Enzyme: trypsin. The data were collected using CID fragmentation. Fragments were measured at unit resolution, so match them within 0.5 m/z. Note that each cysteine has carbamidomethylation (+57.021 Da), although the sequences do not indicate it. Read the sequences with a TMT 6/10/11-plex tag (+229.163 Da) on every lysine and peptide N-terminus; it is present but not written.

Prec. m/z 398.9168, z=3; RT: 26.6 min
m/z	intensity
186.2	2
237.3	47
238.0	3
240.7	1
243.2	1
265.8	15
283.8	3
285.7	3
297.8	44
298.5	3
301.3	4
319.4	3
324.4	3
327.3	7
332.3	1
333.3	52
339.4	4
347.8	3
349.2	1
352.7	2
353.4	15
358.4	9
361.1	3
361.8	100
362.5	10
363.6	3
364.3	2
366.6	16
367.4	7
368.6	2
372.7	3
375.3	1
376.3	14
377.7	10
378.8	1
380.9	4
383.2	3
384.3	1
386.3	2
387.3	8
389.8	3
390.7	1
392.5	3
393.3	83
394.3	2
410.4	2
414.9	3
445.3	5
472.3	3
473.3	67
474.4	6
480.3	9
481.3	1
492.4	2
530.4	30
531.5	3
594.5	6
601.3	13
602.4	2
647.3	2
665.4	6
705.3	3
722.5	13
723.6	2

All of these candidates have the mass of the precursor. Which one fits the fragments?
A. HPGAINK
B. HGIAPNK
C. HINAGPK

C.

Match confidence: 0.99
Assigned peaks:
y2++ 237.3
y3++ 265.8
b3++ 297.8
y4++ 301.3
b4++ 333.3
y5++ 358.4
b5++ 361.8
y1+ 376.3
p-H2O+++ 393.3
y6++ 414.9
y2+ 473.3
y2+ 13C 474.4
b2+ 480.3
b2+ 13C 481.3
y3+ 530.4
y3+ 13C 531.5
b3+ 594.5
y4+ 601.3
y4+ 13C 602.4
b4+ 665.4
b5+ 722.5
b5+ 13C 723.6